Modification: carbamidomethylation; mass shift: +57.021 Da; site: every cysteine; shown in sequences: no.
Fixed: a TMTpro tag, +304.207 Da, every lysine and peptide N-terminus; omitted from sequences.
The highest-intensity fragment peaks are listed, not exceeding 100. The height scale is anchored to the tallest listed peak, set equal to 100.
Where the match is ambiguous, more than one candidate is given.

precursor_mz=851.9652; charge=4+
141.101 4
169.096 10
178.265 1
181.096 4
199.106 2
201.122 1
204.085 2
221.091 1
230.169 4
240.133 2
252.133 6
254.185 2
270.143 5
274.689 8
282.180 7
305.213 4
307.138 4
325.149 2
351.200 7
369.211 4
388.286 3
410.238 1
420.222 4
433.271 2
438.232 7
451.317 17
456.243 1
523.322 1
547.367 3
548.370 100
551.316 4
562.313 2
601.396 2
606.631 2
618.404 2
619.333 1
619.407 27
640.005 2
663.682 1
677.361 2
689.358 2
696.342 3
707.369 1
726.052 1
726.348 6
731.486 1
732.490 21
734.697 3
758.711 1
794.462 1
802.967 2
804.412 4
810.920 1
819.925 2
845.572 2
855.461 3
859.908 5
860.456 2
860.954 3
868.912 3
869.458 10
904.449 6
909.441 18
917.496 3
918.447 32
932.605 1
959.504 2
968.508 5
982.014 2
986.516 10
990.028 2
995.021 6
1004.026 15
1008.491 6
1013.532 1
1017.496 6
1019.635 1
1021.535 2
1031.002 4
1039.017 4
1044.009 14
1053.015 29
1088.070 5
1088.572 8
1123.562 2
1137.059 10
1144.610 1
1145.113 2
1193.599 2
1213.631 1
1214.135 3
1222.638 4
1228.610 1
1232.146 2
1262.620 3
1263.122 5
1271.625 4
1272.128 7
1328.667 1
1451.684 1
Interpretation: QEGGQIS[Phospho]PNRPTSVPTAPALSSIIAPK
Certainty: very strong
PTMs: phosphorylation on S7
Calculated mass: 3403.8362 Da
Explained intensity: 80%
Bonds covered: 18 of 26
Annotation: 548.370 is y2, 918.447 is b14 2+, 1053.015 is b17 2+, 619.407 is y3, 732.490 is y4, 909.441 is b14-H2O 2+, 451.317 is y1, 1004.026 is b17-H3PO4 2+, 1044.009 is b17-H2O 2+, 869.458 is b14-H3PO4 2+, 1137.059 is b19 2+, 169.096 is internal-AP, 986.516 is b7-H3PO4, 274.689 is y2 2+, 1088.572 is b19-H3PO4 2+ isotope, 438.232 is internal-PTAPA, 1272.128 is b22-NH3 2+, 282.180 is internal-PAL, 252.133 is internal-PTA-H2O, 1008.491 is b16-H2O 2+, 1017.496 is b16 2+, 726.348 is b10 2+, 1088.070 is b19-H3PO4 2+, 859.908 is b13-H2O 2+, 270.143 is internal-PTA, 968.508 is b16-H3PO4 2+, 551.316 is internal-PTAPAL, 369.211 is internal-VPTA, 1271.625 is b22-H2O 2+, 141.101 is internal-AP-CO, 305.213 is cleaved tag, 181.096 is internal-PT-H2O, 804.412 is b5, 917.496 is b6, 868.912 is b13 2+, 562.313 is b2, 1145.113 is b20-H3PO4 2+ isotope, 433.271 is b1, 240.133 is internal-APA, 1193.599 is b20 2+, 677.361 is b10-H3PO4 2+, 845.572 is y5, 199.106 is internal-PT, 601.396 is y3-H2O, 819.925 is b13-H3PO4 2+, 1228.610 is b21-NH3 2+, 201.122 is internal-LS, 1019.635 is y7, 1451.684 is b10, 1144.610 is b20-H3PO4 2+, 619.333 is b3, 1328.667 is b23-NH3 2+, 456.243 is internal-PALSS, 932.605 is y6

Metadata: Digestion of the proteins employed trypsin. The method of fragmentation was HCD.